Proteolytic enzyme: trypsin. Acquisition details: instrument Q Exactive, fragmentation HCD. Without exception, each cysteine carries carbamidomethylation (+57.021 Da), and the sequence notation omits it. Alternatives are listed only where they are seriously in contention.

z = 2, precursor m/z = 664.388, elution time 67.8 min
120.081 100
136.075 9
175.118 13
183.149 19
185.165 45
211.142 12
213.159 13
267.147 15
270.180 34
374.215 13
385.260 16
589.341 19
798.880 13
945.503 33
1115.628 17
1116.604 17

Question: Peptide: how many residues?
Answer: Its length is 12 residues.

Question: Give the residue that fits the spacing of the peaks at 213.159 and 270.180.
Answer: The spacing comes out at 57.021. That corresponds to glycine (G), residue mass 57.021.

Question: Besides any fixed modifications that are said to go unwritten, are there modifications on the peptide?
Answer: No, none.

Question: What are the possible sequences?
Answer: VIGILQDGFPIR
Match confidence: secure

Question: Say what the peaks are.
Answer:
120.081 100 F immonium
136.075 9 ?
175.118 13 y1
183.149 19 PI-CO internal
185.165 45 a2
211.142 12 PI internal
213.159 13 b2
267.147 15 ?
270.180 34 b3
374.215 13 ?
385.260 16 y3
589.341 19 y5
798.880 13 ?
945.503 33 y8
1115.628 17 y10
1116.604 17 ?

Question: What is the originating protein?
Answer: Alpha-tocopherol transfer protein-like (TTPAL, Q9BTX7), residues 208 to 219.

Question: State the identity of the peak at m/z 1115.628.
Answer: You are looking at y10 at m/z 1115.628, which corresponds to the last 10 residues (GILQDGFPIR), charge 1+.

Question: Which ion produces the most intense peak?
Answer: Peak at m/z 120.081, assigned F immonium: the immonium ion of phenylalanine.

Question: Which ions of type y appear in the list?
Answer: y1, y3, y5, y8 and y10.